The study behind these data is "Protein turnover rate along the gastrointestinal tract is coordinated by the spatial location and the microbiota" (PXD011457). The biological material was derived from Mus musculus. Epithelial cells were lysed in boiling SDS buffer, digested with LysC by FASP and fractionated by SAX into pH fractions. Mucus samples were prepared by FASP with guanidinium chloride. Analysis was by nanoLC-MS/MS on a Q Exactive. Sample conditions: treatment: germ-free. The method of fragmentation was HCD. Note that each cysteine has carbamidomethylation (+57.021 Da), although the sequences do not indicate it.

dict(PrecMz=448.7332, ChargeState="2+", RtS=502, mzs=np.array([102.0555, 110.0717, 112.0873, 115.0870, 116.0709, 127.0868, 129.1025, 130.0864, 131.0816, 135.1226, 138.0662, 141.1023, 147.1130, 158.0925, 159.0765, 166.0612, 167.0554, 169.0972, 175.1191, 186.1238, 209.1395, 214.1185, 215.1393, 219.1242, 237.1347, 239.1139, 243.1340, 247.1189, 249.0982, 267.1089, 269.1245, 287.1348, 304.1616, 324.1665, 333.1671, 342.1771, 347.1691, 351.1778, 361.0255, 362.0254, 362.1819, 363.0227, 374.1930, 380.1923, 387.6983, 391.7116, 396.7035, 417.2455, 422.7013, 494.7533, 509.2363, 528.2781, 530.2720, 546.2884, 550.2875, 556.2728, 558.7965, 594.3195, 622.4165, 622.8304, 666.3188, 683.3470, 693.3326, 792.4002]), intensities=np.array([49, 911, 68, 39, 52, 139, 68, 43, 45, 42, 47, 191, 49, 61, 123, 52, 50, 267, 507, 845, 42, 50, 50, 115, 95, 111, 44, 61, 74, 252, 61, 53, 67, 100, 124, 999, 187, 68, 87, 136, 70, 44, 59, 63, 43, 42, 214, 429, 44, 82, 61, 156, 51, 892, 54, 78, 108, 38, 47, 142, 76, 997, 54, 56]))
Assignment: NVHELER
Probability correct: 0.99
Modified residues: none
Elemental formula: C37H61N13O13
Theoretical neutral mass: 895.4512 Da
Precursor mass error: +0.7 ppm
Intensity explained: 70%
Protein: Myosin-14 (Myh14, Q6URW6)
Residues: 1547-1553
Observed mass: 895.452 Da
Residues the ladder does not order: none
Annotation:
imm(E) 102.0555
imm(H) 110.0717
imm(R-NH3) 112.0873
y1-NH3 158.0925
y1 175.1191
a2 186.1238
internal VH-CO 209.1395
b2 214.1185
internal EL-CO 215.1393
internal VH 237.1347
internal HE-CO 239.1139
internal EL 243.1340
internal HE-H2O 249.0982
internal HE 267.1089
y2-NH3 287.1348
y2 304.1616
b3-H2O 333.1671
y5(2+) 342.1771
b3 351.1778
internal HEL-H2O 362.1819
internal HEL 380.1923
y6(2+) 391.7116
y3 417.2455
internal HELE 509.2363
y4-H2O 528.2781
y4 546.2884
y5-NH3 666.3188
y5 683.3470